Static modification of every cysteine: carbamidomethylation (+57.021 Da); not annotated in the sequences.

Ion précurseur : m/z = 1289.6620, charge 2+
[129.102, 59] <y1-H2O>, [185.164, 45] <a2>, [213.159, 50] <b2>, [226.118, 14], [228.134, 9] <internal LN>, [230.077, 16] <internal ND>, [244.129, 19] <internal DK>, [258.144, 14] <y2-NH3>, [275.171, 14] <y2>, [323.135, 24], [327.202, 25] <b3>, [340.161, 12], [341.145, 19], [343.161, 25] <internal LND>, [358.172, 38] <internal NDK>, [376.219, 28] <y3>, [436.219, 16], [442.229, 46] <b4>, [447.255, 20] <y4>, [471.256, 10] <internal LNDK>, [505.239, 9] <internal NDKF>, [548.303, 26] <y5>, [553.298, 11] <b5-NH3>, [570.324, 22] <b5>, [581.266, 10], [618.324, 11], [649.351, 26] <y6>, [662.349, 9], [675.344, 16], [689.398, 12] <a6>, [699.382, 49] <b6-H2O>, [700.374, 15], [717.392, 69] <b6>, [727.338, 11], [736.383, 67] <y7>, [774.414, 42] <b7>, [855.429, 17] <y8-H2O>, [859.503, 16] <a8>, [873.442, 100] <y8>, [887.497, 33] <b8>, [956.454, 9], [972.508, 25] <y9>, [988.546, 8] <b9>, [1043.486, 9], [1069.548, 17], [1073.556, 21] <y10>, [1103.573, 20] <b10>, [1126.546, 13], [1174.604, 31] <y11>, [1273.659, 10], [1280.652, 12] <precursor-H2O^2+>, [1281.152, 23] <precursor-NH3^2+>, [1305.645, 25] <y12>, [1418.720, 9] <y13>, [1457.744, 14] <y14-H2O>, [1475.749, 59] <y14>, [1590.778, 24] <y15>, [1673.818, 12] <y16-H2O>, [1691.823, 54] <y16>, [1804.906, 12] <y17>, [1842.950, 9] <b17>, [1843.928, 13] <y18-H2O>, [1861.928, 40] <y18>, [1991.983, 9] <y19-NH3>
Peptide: VLNDKFGITDGLMTTVHSTTATQK
Match probability: 0.99
Theoretical neutral mass: 2577.3109 Da
Error: -0.5 ppm
Share of listed intensity explained: 86%
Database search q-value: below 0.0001
Measured neutral mass: 2577.309 Da

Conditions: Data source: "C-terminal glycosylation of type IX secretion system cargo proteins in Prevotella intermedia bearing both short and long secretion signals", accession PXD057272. The sample under study is from Prevotella intermedia ATCC 25611 = DSM 20706. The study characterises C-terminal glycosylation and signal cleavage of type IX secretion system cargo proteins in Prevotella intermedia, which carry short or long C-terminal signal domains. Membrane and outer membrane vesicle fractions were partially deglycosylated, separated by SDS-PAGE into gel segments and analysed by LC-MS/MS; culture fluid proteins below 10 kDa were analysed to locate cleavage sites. Experimental condition: strain: ATCC 25611; medium: brain-heart infusion and tryptic soy broth with hemin, vitamin K and cysteine; time: 24 h growth. The peptides result from digestion with trypsin. Mass spectrometer used: Orbitrap Fusion Lumos.